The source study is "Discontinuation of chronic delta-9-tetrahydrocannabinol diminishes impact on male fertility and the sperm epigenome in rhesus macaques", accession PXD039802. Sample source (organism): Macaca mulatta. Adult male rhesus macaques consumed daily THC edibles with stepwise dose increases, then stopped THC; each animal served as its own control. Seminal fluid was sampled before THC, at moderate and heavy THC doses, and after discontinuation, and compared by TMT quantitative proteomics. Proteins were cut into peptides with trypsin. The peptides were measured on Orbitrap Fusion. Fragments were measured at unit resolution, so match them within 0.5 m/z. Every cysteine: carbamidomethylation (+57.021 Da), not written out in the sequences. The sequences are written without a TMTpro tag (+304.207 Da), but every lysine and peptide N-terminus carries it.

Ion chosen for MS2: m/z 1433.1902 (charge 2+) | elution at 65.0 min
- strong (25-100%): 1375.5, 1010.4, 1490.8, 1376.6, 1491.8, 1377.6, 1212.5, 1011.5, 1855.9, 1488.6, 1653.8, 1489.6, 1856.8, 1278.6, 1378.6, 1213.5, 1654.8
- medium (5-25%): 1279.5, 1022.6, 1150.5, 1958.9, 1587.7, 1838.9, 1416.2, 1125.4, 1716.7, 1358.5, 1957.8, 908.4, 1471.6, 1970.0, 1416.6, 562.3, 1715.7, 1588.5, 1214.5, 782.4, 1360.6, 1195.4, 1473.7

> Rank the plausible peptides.
1. TSTSLNNQQVIYSDNNGYQMQR (confidence 0.99)

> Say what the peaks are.
mz,ion
562.3,y4
782.4,y6
1010.4,y8
1125.4,y9
1212.5,y10
1375.5,y11
1488.6,y12
1587.7,y13
1715.7,y14
1957.8,y16
908.4,b6
1022.6,b7
1150.5,b8
1278.6,b9
1490.8,b11
1653.8,b12
1855.9,b14
1970.0,b15
1195.4,y10-NH3
1358.5,y11-NH3
1471.6,y12-NH3
1360.6,b10-NH3
1473.7,b11-NH3
1838.9,b14-NH3
1011.5,y8 M+1
1213.5,y10 M+1
1279.5,b9 M+1
1376.6,y11 M+1
1489.6,y12 M+1
1491.8,b11 M+1
1588.5,y13 M+1
1654.8,b12 M+1
1856.8,b14 M+1
1958.9,y16 M+1

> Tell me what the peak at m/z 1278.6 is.
The signal at m/z 1278.6 corresponds to b9, namely the first 9 residues (TSTSLNNQQ), charge 1+.

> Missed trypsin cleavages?
The peptide contains none.

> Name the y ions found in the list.
y4, y6, y8, y9, y10, y11, y12, y13, y14 and y16.